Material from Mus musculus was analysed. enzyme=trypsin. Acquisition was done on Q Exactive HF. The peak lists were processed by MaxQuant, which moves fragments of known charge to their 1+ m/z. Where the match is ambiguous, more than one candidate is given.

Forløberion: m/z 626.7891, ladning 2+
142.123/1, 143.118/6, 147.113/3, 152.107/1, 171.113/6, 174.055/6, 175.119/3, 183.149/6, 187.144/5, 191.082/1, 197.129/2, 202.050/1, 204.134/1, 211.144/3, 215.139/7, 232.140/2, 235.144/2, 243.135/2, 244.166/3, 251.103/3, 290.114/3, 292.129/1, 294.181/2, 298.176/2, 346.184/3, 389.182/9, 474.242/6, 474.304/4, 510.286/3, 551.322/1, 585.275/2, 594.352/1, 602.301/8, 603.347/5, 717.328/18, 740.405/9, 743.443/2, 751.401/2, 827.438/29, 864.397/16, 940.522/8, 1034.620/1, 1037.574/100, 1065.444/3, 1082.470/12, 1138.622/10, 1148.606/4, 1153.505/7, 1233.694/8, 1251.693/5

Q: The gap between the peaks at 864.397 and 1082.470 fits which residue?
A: The gap equals 218.073 and corresponds to tryptophan (W) with dioxidation, which has a residue mass of 218.069.

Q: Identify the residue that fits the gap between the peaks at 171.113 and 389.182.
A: A residue mass of 218.069, that of tryptophan (W) with dioxidation, matches the observed gap of 218.069.

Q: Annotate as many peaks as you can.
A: 717.328 [y6]; 864.397 [y7]; 1082.470 [y8]; 389.182 [b3]; 602.301 [y5]; 1153.505 [y9]; 171.113 [b2]; 143.118 [a2]; 474.242 [y4]; 175.119 [y1]; 346.184 [y3]; 1065.444 [y8-NH3]; 585.275 [y5-NH3]; 232.140 [y2]

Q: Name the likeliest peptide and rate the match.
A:
* VAW[Dioxidation]FDQQNGR [90%]

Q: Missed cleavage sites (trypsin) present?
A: Missed cleavages: none.

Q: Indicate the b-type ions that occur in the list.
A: b2 and b3.

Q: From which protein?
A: H1.10 linker histone (H1f10, A0A991ENW0), residues 127 to 136.

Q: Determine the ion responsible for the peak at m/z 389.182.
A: The signal at m/z 389.182 is annotated b3: the first 3 residues (VAW), charge 1+.